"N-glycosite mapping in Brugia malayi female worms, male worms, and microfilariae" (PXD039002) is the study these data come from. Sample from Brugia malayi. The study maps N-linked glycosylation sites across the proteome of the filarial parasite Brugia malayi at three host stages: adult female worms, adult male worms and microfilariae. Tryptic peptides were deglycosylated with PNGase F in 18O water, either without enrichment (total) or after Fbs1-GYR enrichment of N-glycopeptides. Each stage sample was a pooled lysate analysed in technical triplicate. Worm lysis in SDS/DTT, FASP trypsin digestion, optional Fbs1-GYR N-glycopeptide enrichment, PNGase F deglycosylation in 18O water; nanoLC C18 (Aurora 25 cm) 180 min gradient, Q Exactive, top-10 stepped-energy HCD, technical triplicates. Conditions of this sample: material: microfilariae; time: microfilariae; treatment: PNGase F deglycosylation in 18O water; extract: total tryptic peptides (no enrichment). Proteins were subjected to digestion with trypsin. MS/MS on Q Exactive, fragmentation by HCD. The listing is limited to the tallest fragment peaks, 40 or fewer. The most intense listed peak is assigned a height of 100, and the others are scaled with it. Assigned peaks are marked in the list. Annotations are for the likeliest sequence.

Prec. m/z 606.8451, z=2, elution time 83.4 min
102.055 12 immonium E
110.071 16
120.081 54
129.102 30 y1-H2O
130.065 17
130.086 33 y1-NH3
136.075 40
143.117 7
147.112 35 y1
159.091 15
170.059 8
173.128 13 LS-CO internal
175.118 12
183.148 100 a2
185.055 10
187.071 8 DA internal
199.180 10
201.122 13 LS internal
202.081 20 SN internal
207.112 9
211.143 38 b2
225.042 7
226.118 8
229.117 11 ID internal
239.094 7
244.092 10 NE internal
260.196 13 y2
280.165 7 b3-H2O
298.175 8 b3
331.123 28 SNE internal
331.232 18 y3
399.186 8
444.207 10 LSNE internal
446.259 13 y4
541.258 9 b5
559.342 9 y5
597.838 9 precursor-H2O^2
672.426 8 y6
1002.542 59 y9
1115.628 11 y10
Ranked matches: {"PLSNELIDALK": 0.99}
Modifications: none
Calculated mass: 1211.6762 Da
Precursor mass error: -0.4 ppm
Share of listed intensity explained: 70%
Cleavages seen: 9 of 10
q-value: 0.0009
Protein: Mitochondrial glycoprotein (Bma-cri-3, A0A4E9F3S9)
Location: 44-54
Taxon: Brugia malayi
Precursor neutral mass: 1211.676 Da
Residues the ladder does not order: N4-E5